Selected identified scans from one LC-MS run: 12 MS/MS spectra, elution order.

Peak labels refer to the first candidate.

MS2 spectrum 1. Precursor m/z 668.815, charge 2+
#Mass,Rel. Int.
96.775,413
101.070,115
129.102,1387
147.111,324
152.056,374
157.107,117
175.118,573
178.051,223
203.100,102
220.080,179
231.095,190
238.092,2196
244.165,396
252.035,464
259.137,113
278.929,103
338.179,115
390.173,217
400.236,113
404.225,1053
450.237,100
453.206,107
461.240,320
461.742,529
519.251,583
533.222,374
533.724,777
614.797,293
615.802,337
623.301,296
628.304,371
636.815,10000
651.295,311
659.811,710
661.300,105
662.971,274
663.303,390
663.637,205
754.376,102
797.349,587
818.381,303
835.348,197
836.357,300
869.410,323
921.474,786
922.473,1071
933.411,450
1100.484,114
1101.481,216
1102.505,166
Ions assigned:
immonium Q: 101.070
y1-H2O: 157.107
y1: 175.118
y2-NH3: 259.137
y4: 404.225
y5: 519.251
precursor-CH4SO++: 636.815
precursor-H2O++: 659.811
b7: 818.381
b8-CH4SO: 869.410
b8: 933.411
Possible sequences:
1. RVQTAM(+15.99)DDGATR (confidence 90%)
Mods: oxidation on M6; Molecular formula: C51H89N19O21S; Calculated mass: 1335.6201 Da; Matched intensity: 49%; Neutral mass: 1335.615 Da; Residues whose order the peaks leave open: R1-D7, G9-T11

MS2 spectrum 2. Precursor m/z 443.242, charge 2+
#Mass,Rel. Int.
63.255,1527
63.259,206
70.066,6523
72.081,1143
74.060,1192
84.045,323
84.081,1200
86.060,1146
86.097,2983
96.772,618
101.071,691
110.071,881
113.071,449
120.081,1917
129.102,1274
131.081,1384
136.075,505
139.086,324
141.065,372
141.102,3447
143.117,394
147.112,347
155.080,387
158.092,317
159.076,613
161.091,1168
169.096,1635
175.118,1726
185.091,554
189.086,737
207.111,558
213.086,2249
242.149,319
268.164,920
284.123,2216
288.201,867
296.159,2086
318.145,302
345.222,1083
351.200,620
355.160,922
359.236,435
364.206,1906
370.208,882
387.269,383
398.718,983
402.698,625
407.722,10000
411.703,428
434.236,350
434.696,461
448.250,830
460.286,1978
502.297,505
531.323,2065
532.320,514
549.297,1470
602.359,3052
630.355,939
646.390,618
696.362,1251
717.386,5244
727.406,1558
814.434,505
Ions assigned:
immonium P: 70.066
immonium T: 74.060
immonium L/I: 86.097
a2: 141.102
y1-NH3: 158.092
b2: 169.096
y1: 175.118
int PD-CO: 185.091
int PD: 213.086
b3: 284.123
y2: 288.201
b4: 355.160
y3: 359.236
y8-H2O++: 398.718
y8++: 407.722
precursor-H2O++: 434.236
y4: 460.286
y5: 531.323
y6: 602.359
y7: 717.386
y8: 814.434
Possible sequences:
1. APDAATALR (confidence 99%)
Mods: none; Molecular formula: C37H64N12O13; Calculated mass: 884.4716 Da; Matched intensity: 58%; Neutral mass: 884.469 Da; Residues whose order the peaks leave open: none

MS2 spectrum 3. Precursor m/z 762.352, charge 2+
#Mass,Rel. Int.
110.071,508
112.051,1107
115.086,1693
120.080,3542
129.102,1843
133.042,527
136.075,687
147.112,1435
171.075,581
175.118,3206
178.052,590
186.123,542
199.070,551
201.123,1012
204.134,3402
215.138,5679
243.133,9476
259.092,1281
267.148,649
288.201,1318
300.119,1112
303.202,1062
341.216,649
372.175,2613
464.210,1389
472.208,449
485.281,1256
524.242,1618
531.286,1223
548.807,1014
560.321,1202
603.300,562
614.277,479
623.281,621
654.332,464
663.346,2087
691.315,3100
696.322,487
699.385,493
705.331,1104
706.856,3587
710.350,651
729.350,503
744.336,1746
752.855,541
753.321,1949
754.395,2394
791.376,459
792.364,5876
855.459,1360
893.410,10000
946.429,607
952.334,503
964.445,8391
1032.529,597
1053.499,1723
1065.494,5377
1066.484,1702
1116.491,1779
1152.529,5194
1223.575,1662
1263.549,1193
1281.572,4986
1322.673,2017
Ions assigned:
immonium C(cam): 133.042
y1: 175.118
a2: 215.138
b2: 243.133
int EE: 259.092
y2: 288.201
b3: 372.175
y9-H2O++: 524.242
y4: 531.286
y5: 691.315
y6: 792.364
y7: 893.410
y8-H2O: 946.429
y8: 964.445
y9: 1065.494
y10: 1152.529
y11-H2O: 1263.549
y11: 1281.572
Possible sequences:
1. LEESTATTC(+57.02)NEIR (confidence 99%)
Mods: carbamidomethylation on C9; Molecular formula: C60H102N18O26S; Calculated mass: 1522.6933 Da; Matched intensity: 56%; Neutral mass: 1522.689 Da; Residues whose order the peaks leave open: L1-E2, N10-E11

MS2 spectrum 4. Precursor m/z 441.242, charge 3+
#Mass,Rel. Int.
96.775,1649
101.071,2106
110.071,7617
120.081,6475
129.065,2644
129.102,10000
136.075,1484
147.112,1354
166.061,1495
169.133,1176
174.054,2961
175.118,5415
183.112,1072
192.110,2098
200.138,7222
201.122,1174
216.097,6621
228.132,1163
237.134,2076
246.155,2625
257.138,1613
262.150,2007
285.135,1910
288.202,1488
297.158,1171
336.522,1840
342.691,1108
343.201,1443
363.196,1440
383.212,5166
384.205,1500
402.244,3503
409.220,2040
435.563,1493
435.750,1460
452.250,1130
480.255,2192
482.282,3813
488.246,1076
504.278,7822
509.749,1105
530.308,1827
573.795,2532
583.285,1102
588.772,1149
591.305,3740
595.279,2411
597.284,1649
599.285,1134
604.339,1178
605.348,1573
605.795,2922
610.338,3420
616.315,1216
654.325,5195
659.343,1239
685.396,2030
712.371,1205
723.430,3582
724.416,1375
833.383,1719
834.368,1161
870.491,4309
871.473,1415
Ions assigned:
immonium Q: 101.071
immonium H: 110.071
immonium F: 120.081
y1: 175.118
y3++: 192.110
b2: 216.097
y2: 246.155
b3-H2O: 297.158
y8+++: 336.522
y3: 383.212
precursor-NH3+++: 435.563
y7++: 435.750
y4: 482.282
y8++: 504.278
b5: 599.285
y5: 610.338
b6: 712.371
y6: 723.430
y7: 870.491
Possible sequences:
1. TNVHFLQVHAR (confidence 99%)
Mods: none; Molecular formula: C59H92N20O15; Calculated mass: 1320.7051 Da; Matched intensity: 42%; Neutral mass: 1320.704 Da; Residues whose order the peaks leave open: T1-N2

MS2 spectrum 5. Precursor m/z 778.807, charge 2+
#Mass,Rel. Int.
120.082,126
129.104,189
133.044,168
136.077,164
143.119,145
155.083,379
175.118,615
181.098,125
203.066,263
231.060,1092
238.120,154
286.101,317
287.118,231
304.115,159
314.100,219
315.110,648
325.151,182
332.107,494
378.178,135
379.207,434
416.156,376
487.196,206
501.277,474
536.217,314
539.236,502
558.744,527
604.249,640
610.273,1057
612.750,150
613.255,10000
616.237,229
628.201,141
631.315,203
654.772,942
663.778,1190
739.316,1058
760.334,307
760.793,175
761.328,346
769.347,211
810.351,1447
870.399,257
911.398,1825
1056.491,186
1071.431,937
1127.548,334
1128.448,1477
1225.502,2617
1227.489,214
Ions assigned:
immonium F: 120.082
y1: 175.118
a2: 203.066
b2: 231.060
a3: 304.115
b3-H2O: 314.100
int PGC(+57.02): 315.110
b3: 332.107
y3: 379.207
int TPGC(+57.02): 416.156
int PGC(+57.02)TA: 487.196
y9++: 536.217
y4: 539.236
y11-H2O++: 604.249
y5: 610.273
y11++: 613.255
int PGC(+57.02)TAE: 616.237
b6-H2O: 628.201
y12-H2O++: 654.772
y12++: 663.778
y6: 739.316
y7: 810.351
y8: 911.398
y9: 1071.431
y10: 1128.448
y11: 1225.502
Possible sequences:
1. DDTPGC(+57.02)TAEAC(+57.02)GFR (confidence 99%)
Mods: carbamidomethylation on C6 and carbamidomethylation on C11; Molecular formula: C61H93N19O25S2; Calculated mass: 1555.6031 Da; Matched intensity: 84%; Neutral mass: 1555.599 Da; Residues whose order the peaks leave open: G12-F13

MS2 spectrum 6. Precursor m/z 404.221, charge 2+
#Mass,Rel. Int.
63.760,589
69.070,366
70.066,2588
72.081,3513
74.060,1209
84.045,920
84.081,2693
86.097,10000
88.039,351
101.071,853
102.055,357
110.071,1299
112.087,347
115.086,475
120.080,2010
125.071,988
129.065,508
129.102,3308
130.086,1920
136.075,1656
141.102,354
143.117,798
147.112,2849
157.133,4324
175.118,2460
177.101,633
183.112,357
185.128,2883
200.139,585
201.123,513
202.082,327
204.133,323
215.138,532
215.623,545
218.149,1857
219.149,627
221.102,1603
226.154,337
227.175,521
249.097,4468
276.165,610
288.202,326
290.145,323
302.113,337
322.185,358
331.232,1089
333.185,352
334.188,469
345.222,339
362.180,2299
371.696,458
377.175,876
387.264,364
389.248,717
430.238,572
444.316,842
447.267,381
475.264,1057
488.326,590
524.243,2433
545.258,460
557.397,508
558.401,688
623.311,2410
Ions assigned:
immonium V: 72.081
immonium L/I: 86.097
immonium D: 88.039
immonium R-NH3: 112.087
immonium F: 120.080
a2: 157.133
y1: 175.118
b2: 185.128
y2: 290.145
y3: 377.175
y4: 524.243
y5: 623.311
Possible sequences:
1. ALVFSDR (confidence 98%)
Mods: none; Molecular formula: C36H58N10O11; Calculated mass: 806.4287 Da; Matched intensity: 39%; Neutral mass: 806.427 Da; Residues whose order the peaks leave open: A1-L2

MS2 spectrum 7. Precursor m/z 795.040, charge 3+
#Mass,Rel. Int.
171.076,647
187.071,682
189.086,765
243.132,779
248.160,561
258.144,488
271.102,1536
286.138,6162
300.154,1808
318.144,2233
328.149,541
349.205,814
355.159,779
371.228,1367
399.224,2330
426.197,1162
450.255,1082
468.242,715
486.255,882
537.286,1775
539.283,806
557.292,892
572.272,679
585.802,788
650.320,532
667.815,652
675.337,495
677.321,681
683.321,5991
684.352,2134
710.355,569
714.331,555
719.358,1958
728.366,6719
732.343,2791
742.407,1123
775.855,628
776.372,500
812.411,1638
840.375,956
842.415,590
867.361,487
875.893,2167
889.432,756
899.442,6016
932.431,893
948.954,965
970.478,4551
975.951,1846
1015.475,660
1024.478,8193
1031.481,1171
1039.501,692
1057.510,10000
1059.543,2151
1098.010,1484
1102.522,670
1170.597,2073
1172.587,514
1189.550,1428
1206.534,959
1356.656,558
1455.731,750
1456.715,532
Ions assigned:
b2-H2O: 171.076
b2: 189.086
y2: 271.102
b3-H2O: 318.144
y11++: 667.815
y18+++: 683.321
y19+++: 732.343
y13++: 775.855
y14++: 840.375
y7: 867.361
y15++: 875.893
y16++: 932.431
y17++: 975.951
y18-H2O++: 1015.475
y18++: 1024.478
y19++: 1098.010
y10: 1206.534
Possible sequences:
1. STFPSLAETDKPELSHDEKHD (confidence 99%)
Mods: none; Molecular formula: C102H155N27O39; Calculated mass: 2382.0975 Da; Matched intensity: 30%; Neutral mass: 2382.098 Da; Residues whose order the peaks leave open: S1-T2, T9-D10, P12-L14, S15-K19, H20-D21

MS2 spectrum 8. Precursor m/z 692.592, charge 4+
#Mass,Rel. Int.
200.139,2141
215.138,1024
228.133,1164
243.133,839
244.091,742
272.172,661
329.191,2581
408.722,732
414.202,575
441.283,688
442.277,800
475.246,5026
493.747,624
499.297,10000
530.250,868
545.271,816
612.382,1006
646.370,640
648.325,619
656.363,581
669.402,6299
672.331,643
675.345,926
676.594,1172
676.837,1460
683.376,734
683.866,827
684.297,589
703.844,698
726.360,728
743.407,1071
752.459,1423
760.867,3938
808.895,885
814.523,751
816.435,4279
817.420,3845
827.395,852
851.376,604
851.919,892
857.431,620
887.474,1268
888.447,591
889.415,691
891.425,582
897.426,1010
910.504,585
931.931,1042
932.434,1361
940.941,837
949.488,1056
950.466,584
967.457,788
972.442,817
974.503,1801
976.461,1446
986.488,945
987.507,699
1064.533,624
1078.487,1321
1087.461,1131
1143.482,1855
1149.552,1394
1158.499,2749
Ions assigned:
int NL-CO: 200.139
int NL: 228.133
int NE: 244.091
y2: 272.172
y3: 329.191
y8++: 408.722
b5: 441.283
y4: 442.277
b10++: 493.747
y5: 499.297
b15+++: 545.271
y6: 612.382
y7: 669.402
y13-H2O++: 672.331
precursor-CH4SO++++: 676.594
b13++: 703.844
b8: 743.407
b14++: 760.867
b15-NH3++: 808.895
y8: 816.435
b15++: 817.420
y9: 887.474
y16++: 891.425
b16++: 897.426
y10-CH4SO: 910.504
b17-H2O++: 931.931
b17-NH3++: 932.434
b17++: 940.941
b18-H2O++: 967.457
y10: 974.503
b18++: 976.461
b10: 986.488
b20++: 1078.487
b11: 1149.552
Possible sequences:
1. KGLAASSQNEYKENLC(+57.02)SAM(+15.99)GIGIGPR (confidence 99%)
Mods: carbamidomethylation on C16 and oxidation on M19; Molecular formula: C115H191N35O40S2; Calculated mass: 2766.3429 Da; Matched intensity: 65%; Neutral mass: 2766.339 Da; Residues whose order the peaks leave open: K1-A5, S6-Q8, N9-E10, K12-E13, P25-R26

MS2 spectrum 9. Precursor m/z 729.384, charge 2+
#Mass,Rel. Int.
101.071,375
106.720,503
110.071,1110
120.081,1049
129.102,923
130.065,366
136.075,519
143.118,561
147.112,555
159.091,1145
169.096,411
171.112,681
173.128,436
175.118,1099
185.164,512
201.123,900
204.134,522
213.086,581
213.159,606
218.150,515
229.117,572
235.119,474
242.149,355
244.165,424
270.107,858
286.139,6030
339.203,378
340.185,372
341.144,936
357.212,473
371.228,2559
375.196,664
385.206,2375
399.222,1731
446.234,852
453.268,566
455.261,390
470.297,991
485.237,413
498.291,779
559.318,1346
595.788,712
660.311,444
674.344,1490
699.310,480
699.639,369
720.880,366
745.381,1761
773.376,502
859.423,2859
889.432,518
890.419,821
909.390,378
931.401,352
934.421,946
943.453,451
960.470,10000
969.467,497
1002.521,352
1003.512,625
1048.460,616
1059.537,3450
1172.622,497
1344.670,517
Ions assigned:
a2: 143.118
b2: 171.112
int VT-CO: 173.128
y1: 175.118
int LV-CO: 185.164
int VT: 201.123
int LV: 213.159
int DL: 229.117
b3: 286.139
a4: 371.228
y3: 375.196
int GDLV: 385.206
b4: 399.222
y4: 446.234
a5: 470.297
b5: 498.291
y5: 559.318
y6: 674.344
y7: 745.381
y8: 859.423
y9: 960.470
y10: 1059.537
y11: 1172.622
y13: 1344.670
Possible sequences:
1. IGDLVTNADLAAER (confidence 99%)
Mods: none; Molecular formula: C61H104N18O23; Calculated mass: 1456.7522 Da; Matched intensity: 66%; Neutral mass: 1456.753 Da; Residues whose order the peaks leave open: A12-E13

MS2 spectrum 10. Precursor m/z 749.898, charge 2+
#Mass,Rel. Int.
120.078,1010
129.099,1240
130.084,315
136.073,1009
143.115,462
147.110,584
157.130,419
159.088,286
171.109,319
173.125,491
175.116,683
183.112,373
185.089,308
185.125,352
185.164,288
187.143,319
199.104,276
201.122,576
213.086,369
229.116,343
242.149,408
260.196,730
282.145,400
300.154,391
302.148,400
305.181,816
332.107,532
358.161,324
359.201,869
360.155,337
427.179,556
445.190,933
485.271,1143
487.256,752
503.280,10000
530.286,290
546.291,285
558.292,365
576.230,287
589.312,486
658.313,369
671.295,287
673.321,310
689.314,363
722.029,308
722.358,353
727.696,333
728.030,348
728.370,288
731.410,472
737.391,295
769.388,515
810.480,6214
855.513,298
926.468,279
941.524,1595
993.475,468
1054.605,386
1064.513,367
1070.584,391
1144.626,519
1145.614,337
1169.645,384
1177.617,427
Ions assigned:
a2: 173.125
y1: 175.116
b2-H2O: 183.112
b2: 201.122
int SED: 332.107
int EDL: 358.161
y3: 359.201
int DLM: 360.155
b4-H2O: 427.179
b4: 445.190
y4: 487.256
b6-H2O: 671.295
b6: 689.314
y7: 810.480
y8: 941.524
y9: 1054.605
y10: 1169.645
Possible sequences:
1. LSEDLMPLLQPSR (confidence 99%)
Mods: none; Molecular formula: C65H111N17O21S; Calculated mass: 1497.7861 Da; Matched intensity: 34%; Neutral mass: 1497.781 Da; Residues whose order the peaks leave open: L1-S2, P7-L9, P11-S12

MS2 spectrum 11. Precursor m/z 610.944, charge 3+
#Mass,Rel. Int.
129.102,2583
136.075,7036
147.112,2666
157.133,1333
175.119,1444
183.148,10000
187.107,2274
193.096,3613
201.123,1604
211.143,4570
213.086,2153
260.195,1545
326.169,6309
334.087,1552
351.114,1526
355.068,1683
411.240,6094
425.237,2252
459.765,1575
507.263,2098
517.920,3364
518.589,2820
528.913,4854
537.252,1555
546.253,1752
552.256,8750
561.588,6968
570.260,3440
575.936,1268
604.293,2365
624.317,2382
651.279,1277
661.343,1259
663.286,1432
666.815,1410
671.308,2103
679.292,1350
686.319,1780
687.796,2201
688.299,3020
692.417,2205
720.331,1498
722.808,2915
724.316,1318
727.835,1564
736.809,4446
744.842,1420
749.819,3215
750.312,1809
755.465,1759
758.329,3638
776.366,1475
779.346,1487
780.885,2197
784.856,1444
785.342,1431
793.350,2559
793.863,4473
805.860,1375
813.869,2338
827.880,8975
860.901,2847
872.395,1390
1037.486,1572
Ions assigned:
immonium Y: 136.075
y1: 175.119
a2: 193.096
y11++: 666.815
y6: 686.319
y13++: 805.860
y7: 872.395
Possible sequences:
1. GYYDLEAFWSHGETR (confidence 90%)
Mods: none; Molecular formula: C84H111N21O26; Calculated mass: 1829.8009 Da; Matched intensity: 10%; Neutral mass: 1829.810 Da; Residues whose order the peaks leave open: G1-Y2, Y3-D4, L5-F8, S10-T14

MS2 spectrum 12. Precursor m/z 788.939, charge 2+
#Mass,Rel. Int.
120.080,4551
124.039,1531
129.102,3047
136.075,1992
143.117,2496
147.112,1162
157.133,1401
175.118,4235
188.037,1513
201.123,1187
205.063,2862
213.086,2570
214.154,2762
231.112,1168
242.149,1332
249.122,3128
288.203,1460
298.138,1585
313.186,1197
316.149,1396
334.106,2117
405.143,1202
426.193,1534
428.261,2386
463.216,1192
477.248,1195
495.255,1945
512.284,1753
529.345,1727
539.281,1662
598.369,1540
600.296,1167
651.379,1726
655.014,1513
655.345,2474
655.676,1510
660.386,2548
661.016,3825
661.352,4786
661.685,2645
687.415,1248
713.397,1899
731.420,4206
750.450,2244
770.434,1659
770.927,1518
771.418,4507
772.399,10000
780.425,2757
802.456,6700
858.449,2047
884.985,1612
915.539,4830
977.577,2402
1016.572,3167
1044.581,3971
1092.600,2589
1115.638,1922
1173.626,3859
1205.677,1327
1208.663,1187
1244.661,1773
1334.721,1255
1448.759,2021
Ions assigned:
immonium Y: 136.075
y1: 175.118
y2: 288.203
b5: 600.296
y5: 651.379
y6: 750.450
precursor-NH3++: 780.425
y8: 977.577
y9: 1092.600
y10: 1205.677
y11: 1334.721
y12: 1448.759
Possible sequences:
1. KNELDQVVYSLLR (confidence 99%)
Mods: none; Molecular formula: C70H117N19O22; Calculated mass: 1575.8621 Da; Matched intensity: 16%; Neutral mass: 1575.863 Da; Residues whose order the peaks leave open: Q6-V7, Y9-L11
Likely interfering peptide: GM(+15.99)EAEELAAMAAVLR, charge 2, m/z 789.38; its peaks: b2 205.063, b3 334.106, b4 405.143, y5 529.345, y6 660.386, y7 731.420, y8 802.456, y9 915.539, y10 1044.581, y11 1173.626, y12 1244.661

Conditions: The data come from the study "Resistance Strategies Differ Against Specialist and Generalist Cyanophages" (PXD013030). Conditions of this sample: organism: Synechococcus; treatment: cyanophage infection. Protein cleavage by trypsin. Which instrument and fragmentation? Q Exactive and HCD.